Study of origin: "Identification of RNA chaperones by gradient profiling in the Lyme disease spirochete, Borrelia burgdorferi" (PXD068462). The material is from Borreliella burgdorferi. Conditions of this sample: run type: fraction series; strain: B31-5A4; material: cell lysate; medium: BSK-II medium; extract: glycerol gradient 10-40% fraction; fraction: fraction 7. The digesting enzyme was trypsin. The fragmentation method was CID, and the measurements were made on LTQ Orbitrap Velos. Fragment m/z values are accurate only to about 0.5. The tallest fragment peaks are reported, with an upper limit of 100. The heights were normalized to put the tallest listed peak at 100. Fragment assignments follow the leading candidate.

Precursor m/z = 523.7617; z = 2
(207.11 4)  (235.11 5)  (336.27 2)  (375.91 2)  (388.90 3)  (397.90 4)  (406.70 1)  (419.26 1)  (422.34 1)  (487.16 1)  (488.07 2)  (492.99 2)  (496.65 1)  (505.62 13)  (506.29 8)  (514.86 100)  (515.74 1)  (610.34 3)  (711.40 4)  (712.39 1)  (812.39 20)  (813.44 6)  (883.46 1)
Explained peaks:
* 422.34 = y4
* 610.34 = y6 +ST
* 711.40 = y7 +T
* 812.39 = y8 +T
* 235.11 = b2 +YA
* 336.27 = b3 +T
* 397.90 = y8-H2O++
* 419.26 = b4-H2O
* 207.11 = a2
* 514.86 = parent-H2O++
* 712.39 = y7 isotope
* 813.44 = y8 isotope
Putative peptide: YATTSTGFAK
Est. probability: 99%
Runners-up: none in contention
PTMs: none; Chemical formula: C47H71N11O16; Precursor error: +0.8 ppm; Explained intensity: 81%; Organism: Borreliella burgdorferi; Neutral mass: 1045.509 Da; Order not fixed by the main ion series: Y1-A2, S5-T6, G7-K10